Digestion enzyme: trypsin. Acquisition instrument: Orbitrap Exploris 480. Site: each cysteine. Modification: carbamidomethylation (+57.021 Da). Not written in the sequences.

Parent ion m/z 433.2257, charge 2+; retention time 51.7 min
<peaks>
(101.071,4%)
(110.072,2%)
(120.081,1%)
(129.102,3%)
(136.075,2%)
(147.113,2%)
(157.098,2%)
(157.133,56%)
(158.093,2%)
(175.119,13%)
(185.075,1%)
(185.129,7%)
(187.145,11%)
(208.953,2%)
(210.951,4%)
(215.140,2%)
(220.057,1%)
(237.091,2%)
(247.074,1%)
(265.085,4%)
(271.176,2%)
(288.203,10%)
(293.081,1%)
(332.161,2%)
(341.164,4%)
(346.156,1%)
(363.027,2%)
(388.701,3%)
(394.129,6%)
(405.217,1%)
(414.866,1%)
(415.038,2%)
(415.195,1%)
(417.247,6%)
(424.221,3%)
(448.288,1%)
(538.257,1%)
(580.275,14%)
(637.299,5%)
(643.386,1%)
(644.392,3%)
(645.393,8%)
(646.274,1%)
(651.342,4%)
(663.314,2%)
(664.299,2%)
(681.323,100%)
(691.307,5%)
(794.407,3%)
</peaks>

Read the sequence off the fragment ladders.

In neutral form, the 2+ precursor at m/z 433.2257 has a mass of 864.437 Da.

From a start of water plus a proton (19.018), the y ions read from the C-terminal end:
y1 175.119: +156.101 = R
y2 288.203: +113.084 = L/I
y3 417.247: +129.044 = E
y4 580.275: +163.028 = M(+31.99)
y5 681.323: +101.048 = T
y6 794.407: +113.084 = L/I
From the last y ion to the intact peptide (MH+): 71.04 = A

Peptide matched to the spectrum: AITM[Dioxidation]EIR, computed mass 864.438 Da. The mass differences alone cannot distinguish L from I.

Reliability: 90%
Labelled peaks:
681.323,y(5)
157.133,a(2)
580.275,y(4)
175.119,y(1)
187.145,int. IT-CO
288.203,y(2)
185.129,b(2)
394.129,int. TM[Dioxidation]E
417.247,y(3)
341.164,y(5)++
265.085,int. TM[Dioxidation]
794.407,y(6)
424.221,p-H2O++
388.701,y(6)-H2O++
664.299,y(5)-NH3
215.140,int. IT
332.161,y(5)-H2O++
158.093,y(1)-NH3
663.314,y(5)-H2O
237.091,int. TM[Dioxidation]-CO
271.176,y(2)-NH3
247.074,int. TM[Dioxidation]-H2O
293.081,int. M[Dioxidation]E